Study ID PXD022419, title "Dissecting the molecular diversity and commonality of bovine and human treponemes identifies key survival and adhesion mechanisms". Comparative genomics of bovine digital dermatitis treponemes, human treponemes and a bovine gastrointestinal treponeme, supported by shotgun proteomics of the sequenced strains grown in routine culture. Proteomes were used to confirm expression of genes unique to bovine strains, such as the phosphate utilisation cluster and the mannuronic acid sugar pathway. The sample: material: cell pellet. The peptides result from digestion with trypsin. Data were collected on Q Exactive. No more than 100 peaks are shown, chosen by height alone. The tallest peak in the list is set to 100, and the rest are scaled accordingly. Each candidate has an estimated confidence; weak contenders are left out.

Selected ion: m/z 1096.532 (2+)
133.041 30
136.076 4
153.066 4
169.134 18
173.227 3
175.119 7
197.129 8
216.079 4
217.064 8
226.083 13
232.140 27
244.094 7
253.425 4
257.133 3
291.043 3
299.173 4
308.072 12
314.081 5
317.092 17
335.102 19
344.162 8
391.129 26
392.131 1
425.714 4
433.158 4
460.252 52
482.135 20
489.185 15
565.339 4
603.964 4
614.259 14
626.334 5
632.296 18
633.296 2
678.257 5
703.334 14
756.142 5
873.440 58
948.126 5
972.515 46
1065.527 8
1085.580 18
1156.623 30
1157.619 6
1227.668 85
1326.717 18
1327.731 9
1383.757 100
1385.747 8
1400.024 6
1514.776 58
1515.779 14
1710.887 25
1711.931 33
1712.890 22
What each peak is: imm. C(cam) (133.041), int. PV-CO (169.134), y1 (175.119), int. PV (197.129), y2 (232.140), int. AGD (244.094), int. GVAA (299.173), int. C[Carbamidomethyl]M[Oxidation] (308.072), b3-H2O (317.092), b3 (335.102), int. M[Oxidation]PV (344.162), y4 (460.252), b4 (482.135), b6-CH4SO (614.259), y6 (632.296), y6 M+1 (633.296), b6 (678.257), y7 (703.334), y9 (873.440), y10 (972.515), y11 (1085.580), y12 (1156.623), y12 M+1 (1157.619), y13 (1227.668), y14 (1326.717), y14 M+1 (1327.731), y15 (1383.757), y16 (1514.776), y16 M+1 (1515.779)
Proposed sequence: SSC[Carbamidomethyl]M[Oxidation]PVMGVAAIVGLAGDVEGR
Confidence in the match: 0.99
Alternative assignments: -
Molecular formula: C90H154N26O31S3 | Calculated mass: 2191.0435 Da | Explained intensity: 76% | Bonds covered: 15 of 21 | From protein: Chemotaxis protein CheX (cheX, A0A0B7GUY3) | Location: 34-55 | Precursor neutral mass: 2191.049 Da